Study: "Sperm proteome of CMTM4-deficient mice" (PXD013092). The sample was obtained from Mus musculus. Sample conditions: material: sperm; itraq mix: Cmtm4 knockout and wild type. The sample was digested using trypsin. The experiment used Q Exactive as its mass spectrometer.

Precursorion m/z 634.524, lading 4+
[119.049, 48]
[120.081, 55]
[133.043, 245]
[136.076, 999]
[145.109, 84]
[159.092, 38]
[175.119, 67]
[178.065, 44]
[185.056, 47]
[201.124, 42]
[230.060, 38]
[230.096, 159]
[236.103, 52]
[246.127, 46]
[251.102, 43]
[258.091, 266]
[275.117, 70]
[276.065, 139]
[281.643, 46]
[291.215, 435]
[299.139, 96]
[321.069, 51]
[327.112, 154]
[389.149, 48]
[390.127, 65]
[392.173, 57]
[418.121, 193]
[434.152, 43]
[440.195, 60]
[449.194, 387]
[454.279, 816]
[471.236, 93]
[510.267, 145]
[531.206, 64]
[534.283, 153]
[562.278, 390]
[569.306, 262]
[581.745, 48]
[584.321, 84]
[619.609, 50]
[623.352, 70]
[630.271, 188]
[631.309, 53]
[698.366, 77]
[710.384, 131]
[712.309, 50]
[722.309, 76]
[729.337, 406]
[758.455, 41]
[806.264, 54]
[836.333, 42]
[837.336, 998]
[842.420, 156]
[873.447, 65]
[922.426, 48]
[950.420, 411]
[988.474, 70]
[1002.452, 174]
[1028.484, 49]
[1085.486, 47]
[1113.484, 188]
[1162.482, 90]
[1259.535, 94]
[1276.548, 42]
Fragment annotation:
291.215,y1
454.279,y2
569.306,y3
729.337,y4
842.420,y5
1002.452,y6
1162.482,y7
581.745,y7++
1259.535,y8
630.271,y8++
392.173,b2
449.194,b3
562.278,b4
722.309,b5
837.336,b6
950.420,b7
1113.484,b8
1276.548,b9
712.309,y4-NH3
534.283,a4
922.426,a7
1085.486,a8
230.096,PC[+57.0215]-CO internal
258.091,PC[+57.0215] internal
276.065,C[+57.0215]D internal
321.069,C[+57.0215]C[+57.0215] internal
389.149,LC[+57.0215]D internal
418.121,PC[+57.0215]C[+57.0215] internal
434.152,C[+57.0215]C[+57.0215]L internal
531.206,PC[+57.0215]C[+57.0215]L internal
806.264,PC[+57.0215]C[+57.0215]LC[+57.0215]D internal
133.043,C(cam) immonium
136.076,Y immonium
145.109,tag ion
Suggested sequence: [+144.1021]-SC[+57.0215]GLC[+57.0215]DLYYPC[+57.0215]C[+57.0215]LC[+57.0215]DYK[+144.1021] (near certain, 99%)
Modifications: an iTRAQ 4-plex tag on the N-terminus, carbamidomethylation on C2, carbamidomethylation on C5, carbamidomethylation on C11, carbamidomethylation on C12, carbamidomethylation on C14 and an iTRAQ 4-plex tag on K17 | Elemental formula: C102[13C]6H163N25[15N]2O33S5 | Calculated monoisotopic mass: 2534.0652 Da | Explained intensity: 80% | Bond coverage: 15 of 16 | Protein match: Outer dense fiber protein 1 (Odf1, Q61999) | Species: Mus musculus | Residues whose order the peaks leave open: S1-C2